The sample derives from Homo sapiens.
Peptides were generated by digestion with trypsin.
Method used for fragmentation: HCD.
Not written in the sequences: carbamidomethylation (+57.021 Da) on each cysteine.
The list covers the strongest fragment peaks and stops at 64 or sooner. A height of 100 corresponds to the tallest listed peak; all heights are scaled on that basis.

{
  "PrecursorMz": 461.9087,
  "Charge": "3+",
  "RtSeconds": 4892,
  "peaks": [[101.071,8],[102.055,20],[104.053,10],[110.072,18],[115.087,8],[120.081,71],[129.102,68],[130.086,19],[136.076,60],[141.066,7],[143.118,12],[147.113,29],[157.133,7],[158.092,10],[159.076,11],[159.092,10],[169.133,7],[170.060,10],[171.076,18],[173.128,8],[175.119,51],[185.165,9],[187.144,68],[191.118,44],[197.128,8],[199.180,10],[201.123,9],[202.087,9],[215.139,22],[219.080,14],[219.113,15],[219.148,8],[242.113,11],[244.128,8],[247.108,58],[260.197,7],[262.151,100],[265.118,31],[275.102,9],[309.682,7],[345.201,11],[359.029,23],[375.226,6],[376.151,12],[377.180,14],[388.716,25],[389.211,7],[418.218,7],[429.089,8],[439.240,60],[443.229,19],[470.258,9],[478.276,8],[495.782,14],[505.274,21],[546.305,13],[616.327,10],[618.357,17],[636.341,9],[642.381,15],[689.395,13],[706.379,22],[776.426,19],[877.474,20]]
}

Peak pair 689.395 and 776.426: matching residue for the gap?
The difference is 87.031, which corresponds to serine (S), residue mass 87.032.

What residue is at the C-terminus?
R, arginine.

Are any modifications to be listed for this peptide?
Negative.

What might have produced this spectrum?
EYTLTSALKDSR
Estimated confidence: very strong

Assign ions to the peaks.
- a1, 102.055
- Imm-Y, 136.076
- internal SA-H2O, 141.066
- y1-NH3, 158.092
- internal SA, 159.076
- y1, 175.119
- internal TL-CO, 187.144
- internal TL-H2O, 197.128
- internal TL, 215.139
- internal KD, 244.128
- y2, 262.151
- a2, 265.118
- b2-H2O, 275.102
- y5++, 309.682
- y6++, 345.201
- b3-H2O, 376.151
- y3, 377.180
- y7++, 388.716
- y8++, 439.240
- y9++, 495.782
- y4, 505.274
- y10++, 546.305
- y5, 618.357
- y6, 689.395
- y7, 776.426
- y8, 877.474